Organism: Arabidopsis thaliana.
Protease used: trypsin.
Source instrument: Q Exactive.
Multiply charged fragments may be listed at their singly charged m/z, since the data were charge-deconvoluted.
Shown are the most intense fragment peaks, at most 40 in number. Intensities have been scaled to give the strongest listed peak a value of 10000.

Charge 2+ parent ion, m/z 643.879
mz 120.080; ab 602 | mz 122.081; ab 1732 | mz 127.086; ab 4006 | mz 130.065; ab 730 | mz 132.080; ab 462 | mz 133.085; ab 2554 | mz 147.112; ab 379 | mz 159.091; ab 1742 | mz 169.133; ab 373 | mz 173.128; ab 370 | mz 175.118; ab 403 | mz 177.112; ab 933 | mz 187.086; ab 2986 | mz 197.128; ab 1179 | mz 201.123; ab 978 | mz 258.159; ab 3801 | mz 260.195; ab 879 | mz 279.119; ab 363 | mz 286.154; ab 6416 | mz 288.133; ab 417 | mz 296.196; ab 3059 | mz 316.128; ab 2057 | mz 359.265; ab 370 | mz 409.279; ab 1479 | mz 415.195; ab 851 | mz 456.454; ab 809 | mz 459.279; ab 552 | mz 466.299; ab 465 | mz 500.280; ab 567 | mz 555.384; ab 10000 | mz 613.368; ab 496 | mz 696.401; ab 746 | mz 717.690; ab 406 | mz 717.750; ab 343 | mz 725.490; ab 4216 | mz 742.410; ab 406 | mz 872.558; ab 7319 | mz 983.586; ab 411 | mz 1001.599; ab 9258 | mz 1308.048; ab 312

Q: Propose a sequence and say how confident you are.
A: VWEFGIPVVIK
Assignment confidence: 0.99

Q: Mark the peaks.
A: 120.080 imm(F); 147.112 y1; 159.091 imm(W); 169.133 PV-CO internal; 197.128 PV internal; 258.159 a2; 260.195 y2; 286.154 b2; 288.133 WE-CO internal; 296.196 PVV internal; 316.128 WE internal; 359.265 y3; 409.279 IPVV internal; 415.195 b3; 555.384 y5; 725.490 y7; 872.558 y8; 983.586 y9-H2O; 1001.599 y9

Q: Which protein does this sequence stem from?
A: Pre-mRNA-processing factor 17 (Q9XIJ3), residues 438 to 448; it is shared, with other genes numbering 5.